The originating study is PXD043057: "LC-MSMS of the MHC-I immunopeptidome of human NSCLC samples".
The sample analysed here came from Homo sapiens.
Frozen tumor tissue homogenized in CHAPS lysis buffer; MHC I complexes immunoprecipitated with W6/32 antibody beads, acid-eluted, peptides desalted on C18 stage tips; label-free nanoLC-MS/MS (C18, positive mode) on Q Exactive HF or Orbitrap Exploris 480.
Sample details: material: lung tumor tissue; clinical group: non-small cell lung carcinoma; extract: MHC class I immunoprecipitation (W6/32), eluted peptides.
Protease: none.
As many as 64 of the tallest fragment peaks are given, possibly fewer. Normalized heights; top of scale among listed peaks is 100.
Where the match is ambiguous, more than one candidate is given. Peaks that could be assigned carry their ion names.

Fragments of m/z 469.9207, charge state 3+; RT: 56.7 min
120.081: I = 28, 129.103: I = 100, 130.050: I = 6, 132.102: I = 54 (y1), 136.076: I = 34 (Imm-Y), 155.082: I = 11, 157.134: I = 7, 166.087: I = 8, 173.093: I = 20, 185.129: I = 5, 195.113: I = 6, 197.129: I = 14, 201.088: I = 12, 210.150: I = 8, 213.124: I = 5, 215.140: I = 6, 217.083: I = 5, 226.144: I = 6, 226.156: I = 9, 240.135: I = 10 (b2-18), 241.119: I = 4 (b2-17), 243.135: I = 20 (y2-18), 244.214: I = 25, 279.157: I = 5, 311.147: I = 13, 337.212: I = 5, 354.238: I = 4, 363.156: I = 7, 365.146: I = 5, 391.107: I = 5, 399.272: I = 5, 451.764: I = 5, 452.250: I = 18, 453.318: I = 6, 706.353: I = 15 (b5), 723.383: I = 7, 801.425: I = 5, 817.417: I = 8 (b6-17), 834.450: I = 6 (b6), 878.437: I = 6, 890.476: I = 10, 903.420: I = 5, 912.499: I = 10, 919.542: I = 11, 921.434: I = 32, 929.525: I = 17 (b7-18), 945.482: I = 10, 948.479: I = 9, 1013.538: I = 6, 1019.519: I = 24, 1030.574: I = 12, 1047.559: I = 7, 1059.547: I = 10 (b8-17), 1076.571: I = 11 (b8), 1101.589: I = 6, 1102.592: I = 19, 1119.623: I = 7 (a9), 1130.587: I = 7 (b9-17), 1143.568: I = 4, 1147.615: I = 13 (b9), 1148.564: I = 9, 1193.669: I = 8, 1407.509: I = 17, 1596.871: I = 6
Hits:
  KEYREKIEAEL: very strong
Mods: none; Calculated mass: 1406.7405 Da; Share of listed intensity explained: 27%; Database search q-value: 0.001; Measured neutral mass: 1406.740 Da; Residues the ladder does not order: K1-E5, I7-E8